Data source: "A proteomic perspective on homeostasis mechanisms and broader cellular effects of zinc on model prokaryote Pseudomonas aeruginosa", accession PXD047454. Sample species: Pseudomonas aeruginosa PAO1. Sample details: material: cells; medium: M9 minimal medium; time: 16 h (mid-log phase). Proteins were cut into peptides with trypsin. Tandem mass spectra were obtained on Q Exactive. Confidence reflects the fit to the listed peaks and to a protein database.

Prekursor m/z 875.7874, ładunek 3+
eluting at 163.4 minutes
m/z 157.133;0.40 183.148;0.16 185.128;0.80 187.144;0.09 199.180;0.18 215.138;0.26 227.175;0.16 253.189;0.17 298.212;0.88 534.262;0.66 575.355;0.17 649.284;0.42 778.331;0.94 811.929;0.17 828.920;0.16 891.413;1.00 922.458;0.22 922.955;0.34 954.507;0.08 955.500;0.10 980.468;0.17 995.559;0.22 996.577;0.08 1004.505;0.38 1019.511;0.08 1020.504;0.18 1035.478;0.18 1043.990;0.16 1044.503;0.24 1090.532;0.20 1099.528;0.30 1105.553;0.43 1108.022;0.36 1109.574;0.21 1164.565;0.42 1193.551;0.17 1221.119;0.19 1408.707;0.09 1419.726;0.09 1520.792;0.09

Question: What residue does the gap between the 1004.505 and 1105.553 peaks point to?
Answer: The residue mass of threonine (T) is 101.048, which matches the gap of 101.048.

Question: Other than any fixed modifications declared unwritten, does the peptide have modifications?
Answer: No, none.

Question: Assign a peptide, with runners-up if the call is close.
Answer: ALLLQQDGRPDEALTLLEDNSASR (prob. 0.99)

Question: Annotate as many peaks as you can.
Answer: 534.262 = y5 | 649.284 = y6 | 778.331 = y7 | 891.413 = y8 | 1004.505 = y9 | 1105.553 = y10 | 922.458 = y17²⁺ | 1043.990 = y19²⁺ | 1108.022 = y20²⁺ | 1164.565 = y21²⁺ | 1221.119 = y22²⁺ | 185.128 = b2 | 298.212 = b3 | 995.559 = b9 | 1520.792 = b14 | 1035.478 = y19-NH3²⁺ | 1099.528 = y20-NH3²⁺ | 157.133 = a2 | 187.144 = int LT-CO | 199.180 = int LL-CO | 215.138 = int LT | 227.175 = int LL | 922.955 = y17²⁺ isotope

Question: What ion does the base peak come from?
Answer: m/z 891.413, ion y8, the last 8 residues (LEDNSASR), charge 1+.